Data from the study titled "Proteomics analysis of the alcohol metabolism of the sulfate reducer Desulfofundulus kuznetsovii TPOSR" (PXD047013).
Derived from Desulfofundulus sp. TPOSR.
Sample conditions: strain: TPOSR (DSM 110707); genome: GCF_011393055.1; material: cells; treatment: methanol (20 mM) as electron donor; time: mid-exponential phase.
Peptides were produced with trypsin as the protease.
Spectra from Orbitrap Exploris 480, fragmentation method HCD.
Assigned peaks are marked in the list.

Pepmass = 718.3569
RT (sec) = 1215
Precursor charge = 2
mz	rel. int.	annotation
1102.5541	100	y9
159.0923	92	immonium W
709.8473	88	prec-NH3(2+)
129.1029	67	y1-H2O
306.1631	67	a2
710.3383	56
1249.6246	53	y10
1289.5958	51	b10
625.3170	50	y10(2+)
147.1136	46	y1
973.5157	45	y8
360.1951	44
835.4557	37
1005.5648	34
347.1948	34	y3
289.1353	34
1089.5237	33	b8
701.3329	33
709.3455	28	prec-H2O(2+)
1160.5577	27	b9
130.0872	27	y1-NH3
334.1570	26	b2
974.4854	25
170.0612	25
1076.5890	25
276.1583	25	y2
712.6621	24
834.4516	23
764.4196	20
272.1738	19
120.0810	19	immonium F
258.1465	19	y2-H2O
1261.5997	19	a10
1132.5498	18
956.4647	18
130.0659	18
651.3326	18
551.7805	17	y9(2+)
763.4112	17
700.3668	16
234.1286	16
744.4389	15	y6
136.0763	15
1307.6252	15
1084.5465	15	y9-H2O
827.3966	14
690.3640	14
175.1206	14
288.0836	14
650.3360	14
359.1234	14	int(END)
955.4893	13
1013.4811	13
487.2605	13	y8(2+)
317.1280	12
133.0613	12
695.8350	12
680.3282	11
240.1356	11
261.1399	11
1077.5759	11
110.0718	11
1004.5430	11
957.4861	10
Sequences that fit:
1) WFENDRLQAEK (0.99)
Molecular formula: C64H94N18O20; Calculated mass: 1434.6892 Da; Precursor error: +7.0 ppm; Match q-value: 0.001; Precursor neutral mass: 1434.699 Da; Cleavage: one end was not made by the enzyme